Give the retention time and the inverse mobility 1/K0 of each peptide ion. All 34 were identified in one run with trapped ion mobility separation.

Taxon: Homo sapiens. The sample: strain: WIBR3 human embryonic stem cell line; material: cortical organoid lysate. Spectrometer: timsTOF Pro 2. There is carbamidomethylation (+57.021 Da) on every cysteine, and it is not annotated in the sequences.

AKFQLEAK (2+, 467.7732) RT 12.5 min; 1/K0 = 0.813
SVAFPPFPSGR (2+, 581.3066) RT 52.5 min; 1/K0 = 0.851
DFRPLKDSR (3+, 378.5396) RT 11.9 min; 1/K0 = 0.717
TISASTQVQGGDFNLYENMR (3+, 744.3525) RT 56.0 min; 1/K0 = 0.964
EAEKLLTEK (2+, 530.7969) RT 12.1 min; 1/K0 = 0.858
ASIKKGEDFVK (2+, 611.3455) RT 10.5 min; 1/K0 = 0.915
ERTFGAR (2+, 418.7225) RT 0.2 min; 1/K0 = 0.732
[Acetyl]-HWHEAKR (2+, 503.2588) RT 7.0 min; 1/K0 = 0.821
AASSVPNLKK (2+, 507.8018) RT 8.6 min; 1/K0 = 0.830
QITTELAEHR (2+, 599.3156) RT 16.4 min; 1/K0 = 0.888
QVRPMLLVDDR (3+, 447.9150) RT 37.1 min; 1/K0 = 0.736
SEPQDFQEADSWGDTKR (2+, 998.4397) RT 34.0 min; 1/K0 = 1.050
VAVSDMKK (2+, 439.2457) RT 6.4 min; 1/K0 = 0.783
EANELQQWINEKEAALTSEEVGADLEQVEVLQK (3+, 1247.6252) RT 89.2 min; 1/K0 = 1.094
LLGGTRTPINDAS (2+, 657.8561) RT 32.7 min; 1/K0 = 0.891
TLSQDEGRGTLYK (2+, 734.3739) RT 17.5 min; 1/K0 = 0.971
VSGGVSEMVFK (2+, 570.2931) RT 40.2 min; 1/K0 = 0.845
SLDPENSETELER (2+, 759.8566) RT 32.8 min; 1/K0 = 0.997
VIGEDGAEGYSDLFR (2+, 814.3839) RT 57.2 min; 1/K0 = 1.000
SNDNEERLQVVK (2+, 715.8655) RT 16.2 min; 1/K0 = 0.958
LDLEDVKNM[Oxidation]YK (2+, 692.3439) RT 45.4 min; 1/K0 = 0.931
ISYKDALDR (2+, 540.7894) RT 25.1 min; 1/K0 = 0.861
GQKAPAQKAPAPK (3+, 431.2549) RT 3.6 min; 1/K0 = 0.824
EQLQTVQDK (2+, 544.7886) RT 10.2 min; 1/K0 = 0.854
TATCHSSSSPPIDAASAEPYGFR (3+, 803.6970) RT 41.6 min; 1/K0 = 0.912
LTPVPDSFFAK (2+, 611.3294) RT 56.1 min; 1/K0 = 0.886
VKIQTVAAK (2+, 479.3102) RT 9.8 min; 1/K0 = 0.803
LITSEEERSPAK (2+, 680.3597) RT 11.4 min; 1/K0 = 0.966
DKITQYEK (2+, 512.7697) RT 8.7 min; 1/K0 = 0.808
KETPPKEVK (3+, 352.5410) RT 2.7 min; 1/K0 = 0.700
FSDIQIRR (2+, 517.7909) RT 20.1 min; 1/K0 = 0.835
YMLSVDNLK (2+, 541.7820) RT 46.8 min; 1/K0 = 0.868
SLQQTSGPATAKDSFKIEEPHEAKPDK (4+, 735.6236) RT 28.5 min; 1/K0 = 0.913
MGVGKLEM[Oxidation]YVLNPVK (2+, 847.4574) RT 58.8 min; 1/K0 = 1.080